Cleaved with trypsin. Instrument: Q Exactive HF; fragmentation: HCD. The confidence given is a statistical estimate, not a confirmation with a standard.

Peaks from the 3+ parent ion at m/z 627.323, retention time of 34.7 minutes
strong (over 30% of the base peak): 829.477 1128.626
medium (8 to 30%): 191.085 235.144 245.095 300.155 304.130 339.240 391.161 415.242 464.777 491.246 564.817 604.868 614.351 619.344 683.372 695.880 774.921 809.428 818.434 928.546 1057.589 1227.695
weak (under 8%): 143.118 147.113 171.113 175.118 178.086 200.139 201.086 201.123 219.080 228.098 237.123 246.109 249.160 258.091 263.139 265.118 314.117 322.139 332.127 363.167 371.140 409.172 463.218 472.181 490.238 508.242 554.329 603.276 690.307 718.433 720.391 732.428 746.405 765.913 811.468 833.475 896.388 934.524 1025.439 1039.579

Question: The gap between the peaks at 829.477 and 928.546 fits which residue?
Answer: That is a gap of 99.069, so it matches valine (V) (residue mass 99.068).

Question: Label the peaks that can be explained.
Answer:
| m/z | ion |
|---|---|
| 147.113 | y1 |
| 491.246 | y5 |
| 619.344 | y6 |
| 732.428 | y7 |
| 829.477 | y8 |
| 415.242 | y8^2 |
| 928.546 | y9 |
| 464.777 | y9^2 |
| 1057.589 | y10 |
| 1128.626 | y11 |
| 564.817 | y11^2 |
| 1227.695 | y12 |
| 614.351 | y12^2 |
| 695.880 | y13^2 |
| 746.405 | y14^2 |
| 774.921 | y15^2 |
| 818.434 | y16^2 |
| 245.095 | b2 |
| 332.127 | b3 |
| 237.123 | y5-H2O^2 |
| 811.468 | y8-H2O |
| 1039.579 | y10-H2O |
| 765.913 | y15-H2O^2 |
| 809.428 | y16-H2O^2 |
| 314.117 | b3-H2O |
| 371.140 | b4-H2O |
| 304.130 | a3 |
| 143.118 | int(VA-CO) |
| 171.113 | int(VA) |
| 191.085 | int(MS-CO) |
| 201.086 | int(AE) |
| 219.080 | int(MS) |
| 228.098 | int(SGT-H2O) |
| 235.144 | int(YV-CO) |
| 246.109 | int(SGT) |
| 263.139 | int(YV) |
| 265.118 | int(TY) |
| 300.155 | int(VAE) |
| 322.139 | int(GTY) |
| 339.240 | int(PLK) |
| 409.172 | int(SGTY) |
| 463.218 | int(YVAE) |
| 554.329 | int(PLKGSA) |

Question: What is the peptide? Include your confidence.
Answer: (+42.01)-AMSGTYVAEVPLKGSAEK (confidence 99%)

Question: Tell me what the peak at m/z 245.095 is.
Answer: mz=245.095; ion=b2; description=the first 2 residues (AM), charge 1+

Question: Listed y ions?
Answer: y1, y5, y6, y7, y8, y9, y10, y11, y12, y13, y14, y15 and y16.

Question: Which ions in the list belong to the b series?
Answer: b2 and b3.

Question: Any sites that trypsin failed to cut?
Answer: Missed after K13; count 1.